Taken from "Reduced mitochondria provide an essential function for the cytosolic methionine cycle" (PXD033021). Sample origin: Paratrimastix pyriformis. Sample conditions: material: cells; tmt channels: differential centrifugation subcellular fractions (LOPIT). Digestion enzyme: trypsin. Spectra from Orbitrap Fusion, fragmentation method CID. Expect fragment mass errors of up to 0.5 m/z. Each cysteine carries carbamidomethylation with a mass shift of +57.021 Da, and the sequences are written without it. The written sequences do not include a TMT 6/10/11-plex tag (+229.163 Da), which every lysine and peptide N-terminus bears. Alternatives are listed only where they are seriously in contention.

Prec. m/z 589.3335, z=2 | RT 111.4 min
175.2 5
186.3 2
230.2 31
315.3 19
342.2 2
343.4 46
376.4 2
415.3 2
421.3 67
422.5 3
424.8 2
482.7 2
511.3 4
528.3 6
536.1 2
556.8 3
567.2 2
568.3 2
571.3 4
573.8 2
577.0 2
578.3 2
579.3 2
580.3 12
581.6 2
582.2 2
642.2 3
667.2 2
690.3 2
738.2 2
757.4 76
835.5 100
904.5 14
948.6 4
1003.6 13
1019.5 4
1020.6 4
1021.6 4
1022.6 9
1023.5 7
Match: LPAMDFVR
P(correct): 99%
PTMs: only the fixed ones; Molecular formula: C51[13C]4H89N12[15N]O13S; Theoretical neutral mass: 1176.6528 Da; Precursor error: -0.3 ppm; Precursor neutral mass: 1176.652 Da; Stretches of unproven order: P2-A3, M4-D5
Fragment annotation:
m/z 175.2: y1
m/z 315.3: a1
m/z 343.4: b1
m/z 421.3: y3
m/z 511.3: b3
m/z 580.3: p-18^2
m/z 757.4: b5
m/z 835.5: y7
m/z 904.5: b6
m/z 1003.6: b7